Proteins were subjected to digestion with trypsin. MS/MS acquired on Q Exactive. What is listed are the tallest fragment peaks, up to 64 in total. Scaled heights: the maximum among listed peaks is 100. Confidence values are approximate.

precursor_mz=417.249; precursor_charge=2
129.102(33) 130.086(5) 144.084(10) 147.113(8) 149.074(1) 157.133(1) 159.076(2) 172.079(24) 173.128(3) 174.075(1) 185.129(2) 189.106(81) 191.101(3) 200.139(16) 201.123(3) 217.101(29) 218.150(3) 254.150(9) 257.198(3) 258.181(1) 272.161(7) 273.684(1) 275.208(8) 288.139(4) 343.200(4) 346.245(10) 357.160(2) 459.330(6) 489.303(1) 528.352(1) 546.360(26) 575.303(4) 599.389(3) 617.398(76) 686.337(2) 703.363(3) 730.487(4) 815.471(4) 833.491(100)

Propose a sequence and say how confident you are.
CLASIAKK
Probability correct: 0.99

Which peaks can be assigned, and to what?
129.102  y1-H2O
130.086  y1-NH3
147.113  y1
157.133  int. LA-CO
159.076  int. AS
173.128  int. SI-CO
185.129  int. LA
189.106  a2
200.139  int. AK
201.123  int. SI
217.101  b2
254.150  int. LAS-H2O
257.198  y2-H2O
258.181  y2-NH3
272.161  int. LAS
273.684  y5^2+
275.208  y2
288.139  b3
343.200  int. ASIA
346.245  y3
357.160  b4-H2O
459.330  y4
528.352  y5-H2O
546.360  y5
599.389  y6-H2O
617.398  y6
730.487  y7
833.491  parent

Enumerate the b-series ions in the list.
b2 and b3.

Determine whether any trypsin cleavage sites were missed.
1 in total, after K7.